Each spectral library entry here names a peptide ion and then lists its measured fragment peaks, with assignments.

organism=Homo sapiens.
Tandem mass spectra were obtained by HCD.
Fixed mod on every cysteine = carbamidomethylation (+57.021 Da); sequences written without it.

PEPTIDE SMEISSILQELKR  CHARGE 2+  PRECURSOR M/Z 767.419
110.072 17
120.081 22
129.102 9
143.081 63
169.097 7
175.119 46 y1+
191.084 55 a2+
197.128 10
199.180 26
215.139 17 EI-CO internal
219.080 50 b2+
243.133 14 EI internal
244.091 9
261.090 8 ME internal
303.213 9 y2+
322.186 8
343.161 8
348.122 55 b3+
416.297 16 y3+
436.229 9
461.203 8 b4+
537.319 7 y9++
545.338 9 y4+
573.287 9
606.314 25
673.402 38 y5+
735.353 18
786.482 71 y6+
834.431 19
899.560 33 y7+
900.578 8
965.464 41
986.599 46 y8+
1055.632 7
1056.614 8 y9-NH3+
1064.539 16
1073.628 100 y9+
1186.716 41 y10+
1239.650 7
1315.754 17 y11+
ID confidence: 99%